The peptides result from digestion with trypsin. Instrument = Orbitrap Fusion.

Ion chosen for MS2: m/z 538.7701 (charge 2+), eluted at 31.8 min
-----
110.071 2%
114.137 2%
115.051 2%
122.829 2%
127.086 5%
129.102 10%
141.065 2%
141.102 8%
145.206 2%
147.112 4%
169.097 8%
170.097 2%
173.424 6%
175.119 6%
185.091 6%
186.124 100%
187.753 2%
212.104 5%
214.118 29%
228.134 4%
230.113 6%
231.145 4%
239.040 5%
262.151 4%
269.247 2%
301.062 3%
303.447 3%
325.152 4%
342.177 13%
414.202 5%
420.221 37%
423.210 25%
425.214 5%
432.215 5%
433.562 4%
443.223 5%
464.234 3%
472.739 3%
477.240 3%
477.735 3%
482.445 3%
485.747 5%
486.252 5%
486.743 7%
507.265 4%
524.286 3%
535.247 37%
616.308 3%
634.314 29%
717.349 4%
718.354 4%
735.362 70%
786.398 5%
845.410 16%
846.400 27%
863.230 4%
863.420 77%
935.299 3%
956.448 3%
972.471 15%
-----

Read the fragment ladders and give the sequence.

With m/z 538.7701 and charge 2+, the precursor has a neutral mass of 1075.526 Da.

y ladder (C-terminus first), start = water + proton (19.018):
y1 175.119: +156.101 = R
y2 262.151: +87.032 = S
y4 420.221: +158.070 = a mass that would fit A + S, or G + T
y5 535.247: +115.026 = D
y6 634.314: +99.067 = V
y7 735.362: +101.048 = T
y8 863.420: +128.058 = Q
Gap from the last y ion to MH+: 213.11 = a mass that would fit G + R, or N + V

With a proton (1.007) as the starting point, the b ladder from the N-terminus reads:
b2 214.118: +213.111 = a mass that would fit G + R, or N + V
b3 342.177: +128.059 = Q
b4 443.223: +101.046 = T

The steps fix <gap 213.111>QTVD<gap 158.070>SR, where a mass stands for residues that they leave open.

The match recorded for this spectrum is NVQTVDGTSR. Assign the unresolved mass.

213.111 Da is NV, whose residues add up to 213.111.
158.070 Da is GT, whose residues add up to 158.069.
Its calculated mass is 1075.526 Da, and the precursor gives 1075.526.

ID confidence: 99%
Fragment assignments: y1 +R (175.119), y2 +S (262.151), y4 +GT (420.221), y5 +D (535.247), y6 +V (634.314), y7 +T (735.362), y8 +Q (863.420), y8++ (432.215), b2 +NV (214.118), b3 +Q (342.177), b4 +T (443.223), y6-H2O (616.308), y7-H2O (717.349), y8-H2O (845.410), y8-NH3 (846.400), y8-H2O++ (423.210), y9-H2O++ (472.739), b3-NH3 (325.152), b4-H2O (425.214), b5-H2O (524.286), a2 (186.124), internal-QT-H2O (212.104), internal-VQ (228.134), internal-QT (230.113)